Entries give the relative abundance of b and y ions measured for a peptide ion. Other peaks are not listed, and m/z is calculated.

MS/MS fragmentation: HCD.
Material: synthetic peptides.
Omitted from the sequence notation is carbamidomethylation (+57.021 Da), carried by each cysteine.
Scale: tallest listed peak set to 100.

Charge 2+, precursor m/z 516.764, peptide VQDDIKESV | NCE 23
```text
118.086 / 4 y1
205.118 / 6 y2
228.134 / 54 b2
334.161 / 1 y3
343.161 / 6 b3
414.709 / 1 b7^2
458.225 / 16 b8^2
462.256 / 11 y4
467.230 / 28 y8^2
571.272 / 4 b5
575.340 / 8 y5
690.367 / 11 y6
699.367 / 1 b6
805.394 / 100 y7
828.410 / 5 b7
915.442 / 8 b8
933.452 / 10 y8
```

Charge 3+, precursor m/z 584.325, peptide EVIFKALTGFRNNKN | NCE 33
```text
133.061 / 63 y1
229.118 / 100 b2
261.156 / 19 y2
342.202 / 25 b3
375.199 / 4 y3
425.220 / 4 y7^2
475.744 / 14 y8^2
489.271 / 4 b4
532.286 / 15 y9^2
567.804 / 56 y10^2
617.366 / 2 b5
631.852 / 100 y11^2
645.343 / 6 y5
705.386 / 98 y12^2
745.909 / 9 b13^2
761.928 / 64 y13^2
792.411 / 7 y6
809.957 / 12 b14^2
811.462 / 5 y14^2
849.433 / 21 y7
950.480 / 26 y8
1063.564 / 13 y9
1134.601 / 23 y10
1262.696 / 3 y11
```

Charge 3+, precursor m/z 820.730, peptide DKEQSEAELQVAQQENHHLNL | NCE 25
```text
244.129 / 80 b2
246.145 / 29 y2
359.229 / 15 y3
373.172 / 80 b3
459.196 / 16 b8^2
496.288 / 19 y4
501.230 / 37 b4
502.749 / 10 y8^2
515.738 / 24 b9^2
566.778 / 24 y9^2
579.767 / 35 b10^2
588.262 / 10 b5
602.297 / 43 y10^2
629.302 / 25 b11^2
633.347 / 24 y5
651.831 / 28 y11^2
664.820 / 14 b12^2
715.860 / 14 y12^2
717.305 / 19 b6
747.390 / 30 y6
772.402 / 21 y13^2
788.342 / 14 b7
792.879 / 14 b14^2
836.924 / 21 y14^2
872.442 / 37 y15^2
876.432 / 37 y7
917.385 / 49 b8
936.964 / 22 y16^2
980.480 / 90 y17^2
1004.491 / 30 y8
1030.469 / 32 b9
1044.509 / 72 y18^2
1051.480 / 26 b18^2
1108.022 / 25 b19^2
1109.030 / 100 y19^2
1132.549 / 31 y9
1158.527 / 37 b10
1203.587 / 49 y10
1257.596 / 8 b11
1302.655 / 18 y11
```

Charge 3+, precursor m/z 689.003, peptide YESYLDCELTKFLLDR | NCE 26
```text
175.119 / 5 y1
293.113 / 28 b2
380.145 / 6 b3
403.230 / 2 y3
647.845 / 8 y10^2
663.382 / 4 y5
705.358 / 17 y11^2
761.900 / 25 y12^2
843.432 / 17 y13^2
886.948 / 100 y14^2
892.525 / 4 y7
951.469 / 18 y15^2
```

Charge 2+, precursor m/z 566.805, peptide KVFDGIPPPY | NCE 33
```text
182.081 / 2 y1
228.171 / 1 b2
279.134 / 60 y2
330.689 / 1 b6^2
375.239 / 3 b3
376.187 / 80 y3
379.216 / 12 b7^2
427.742 / 1 b8^2
473.239 / 85 y4
490.266 / 6 b4
547.287 / 7 b5
643.345 / 3 y6
660.372 / 100 b6
757.424 / 15 b7
854.477 / 7 b8
```

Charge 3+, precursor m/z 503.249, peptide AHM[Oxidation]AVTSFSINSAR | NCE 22
```text
175.119 / 2 y1
209.103 / 3 b2
224.119 / 1 y4^2
246.156 / 3 y2
263.626 / 1 b5^2
280.661 / 13 y5^2
314.150 / 8 b6^2
324.177 / 10 y6^2
333.188 / 16 y3
356.139 / 2 b3
357.666 / 7 b7^2
397.711 / 15 y7^2
427.176 / 5 b4
431.200 / 8 b8^2
441.227 / 3 y8^2
447.231 / 100 y4
474.716 / 17 b9^2
491.751 / 3 y9^2
526.244 / 21 b5
531.258 / 1 b10^2
560.315 / 49 y5
588.279 / 2 b11^2
627.292 / 13 b6
631.795 / 1 b12^2
647.347 / 91 y6
650.322 / 1 y12^2
714.324 / 23 b7
794.416 / 19 y7
861.392 / 11 b8
881.448 / 10 y8
948.424 / 17 b9
982.495 / 3 y9
```

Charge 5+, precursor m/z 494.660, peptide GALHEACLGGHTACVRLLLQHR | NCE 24
```text
129.066 / 9 b2
175.119 / 6 y1
242.150 / 3 b3
312.178 / 12 y2
370.163 / 16 b7^2
379.209 / 4 b4
426.705 / 4 b8^2
440.236 / 6 y3
456.263 / 4 y11^3
501.949 / 14 y12^3
508.251 / 6 b5
520.956 / 13 y13^3
539.963 / 100 y14^3
552.256 / 3 b11^2
577.658 / 57 y15^3
579.289 / 12 b6
597.848 / 4 y9^2
601.963 / 3 b17^3
631.002 / 14 y16^3
633.367 / 8 y10^2
639.658 / 19 b18^3
654.681 / 4 y17^3
677.352 / 10 b19^3
683.890 / 14 y11^2
697.695 / 6 y18^3
739.319 / 18 b7
743.381 / 3 y19^3
```

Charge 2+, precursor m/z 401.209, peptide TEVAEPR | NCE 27
```text
175.119 / 6 y1
231.098 / 60 b2
236.629 / 1 y4^2
272.172 / 45 y2
286.164 / 2 y5^2
330.166 / 4 b3
401.214 / 10 y3
472.251 / 48 y4
571.320 / 100 y5
700.362 / 9 y6
```

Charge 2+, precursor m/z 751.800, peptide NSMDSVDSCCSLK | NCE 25
```text
147.113 / 12 y1
202.082 / 47 b2
260.197 / 13 y2
333.123 / 29 b3
347.229 / 10 y3
448.150 / 14 b4
535.182 / 10 b5
651.262 / 27 y11^2
667.290 / 10 y5
754.322 / 28 y6
869.349 / 99 y7
968.418 / 47 y8
1055.450 / 60 y9
1170.477 / 100 y10
1301.517 / 10 y11
```

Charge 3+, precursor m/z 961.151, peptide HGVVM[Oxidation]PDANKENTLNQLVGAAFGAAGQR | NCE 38
```text
175.119 / 27 y1
195.088 / 50 b2
294.156 / 52 b3
360.199 / 9 y3
393.224 / 36 b4
431.236 / 7 y4
502.273 / 6 y5
540.260 / 42 b5
559.295 / 17 y6
637.313 / 8 b6
706.363 / 20 y7
752.340 / 10 b7
777.400 / 21 y8
823.377 / 6 b8
848.437 / 14 y9
905.459 / 100 y10
937.420 / 13 b9
1004.527 / 72 y11
1117.611 / 28 y12
1245.670 / 13 y13
1359.713 / 20 y14
1472.797 / 7 y15
```

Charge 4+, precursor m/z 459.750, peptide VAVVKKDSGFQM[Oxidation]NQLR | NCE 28
```text
144.605 / 1 y2^2
171.113 / 93 b2
175.119 / 43 y1
208.634 / 2 y3^2
265.656 / 2 y4^2
270.181 / 25 b3
288.203 / 100 y2
339.174 / 8 y5^2
344.534 / 2 b10^3
369.250 / 6 b4
370.737 / 2 b7^2
387.221 / 20 b11^3
403.203 / 5 y6^2
416.262 / 61 y3
436.232 / 13 b12^3
474.247 / 13 b13^3
489.917 / 2 y12^3
516.298 / 16 b10^2
516.933 / 6 b14^3
522.940 / 9 y13^3
530.305 / 93 y4
555.963 / 23 y14^3
579.642 / 32 y15^3
580.327 / 49 b11^2
653.845 / 11 b12^2
670.325 / 5 y11^2
677.340 / 25 y5
710.866 / 9 b13^2
734.372 / 9 y12^2
783.906 / 5 y13^2
805.398 / 4 y6
```